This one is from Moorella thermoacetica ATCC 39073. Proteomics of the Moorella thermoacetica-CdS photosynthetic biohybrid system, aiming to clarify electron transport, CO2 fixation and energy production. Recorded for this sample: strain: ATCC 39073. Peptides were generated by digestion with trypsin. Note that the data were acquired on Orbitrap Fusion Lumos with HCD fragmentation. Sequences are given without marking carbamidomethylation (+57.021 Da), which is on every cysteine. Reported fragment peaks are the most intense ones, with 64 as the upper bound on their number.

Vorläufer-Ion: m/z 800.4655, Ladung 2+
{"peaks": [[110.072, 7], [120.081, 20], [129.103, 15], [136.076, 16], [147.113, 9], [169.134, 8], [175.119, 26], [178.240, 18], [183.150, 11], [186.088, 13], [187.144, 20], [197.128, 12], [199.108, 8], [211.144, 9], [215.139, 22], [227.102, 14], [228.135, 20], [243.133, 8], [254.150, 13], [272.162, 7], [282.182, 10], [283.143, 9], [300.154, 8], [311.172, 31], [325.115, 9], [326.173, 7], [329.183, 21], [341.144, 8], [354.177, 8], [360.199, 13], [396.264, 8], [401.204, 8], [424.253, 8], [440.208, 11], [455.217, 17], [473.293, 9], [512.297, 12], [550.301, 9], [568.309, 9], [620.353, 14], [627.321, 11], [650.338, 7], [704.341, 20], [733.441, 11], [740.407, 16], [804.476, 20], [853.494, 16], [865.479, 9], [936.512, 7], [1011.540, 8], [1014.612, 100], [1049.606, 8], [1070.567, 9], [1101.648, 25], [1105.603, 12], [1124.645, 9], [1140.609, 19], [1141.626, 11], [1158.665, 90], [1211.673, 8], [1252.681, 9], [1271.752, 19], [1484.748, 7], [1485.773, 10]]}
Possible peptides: {"GGLTLGSPIALFIANR": "possible", "GGLTLGSPIAIFIANR": "possible"}
Assignments under the best match: 175.12 y1 +R, 360.20 y3 +AN, 620.35 y5 +FI, 733.44 y6 +L, 804.48 y7 +A, 1014.61 y9 +PI, 1101.65 y10 +S, 1158.67 y11 +G, 1271.75 y12 +L, 228.14 b3 +GGL, 329.18 b4 +T, 311.17 b4-H2O, 424.25 b5-H2O, 568.31 b7-H2O, 183.15 internal-PI-CO, 186.09 internal-AN, 187.14 internal-LT-CO, 197.13 internal-LT-H2O, 211.14 internal-PI, 215.14 internal-LT, 254.15 internal-GLT-H2O, 272.16 internal-GLT, 282.18 internal-PIA, 120.08 imm. F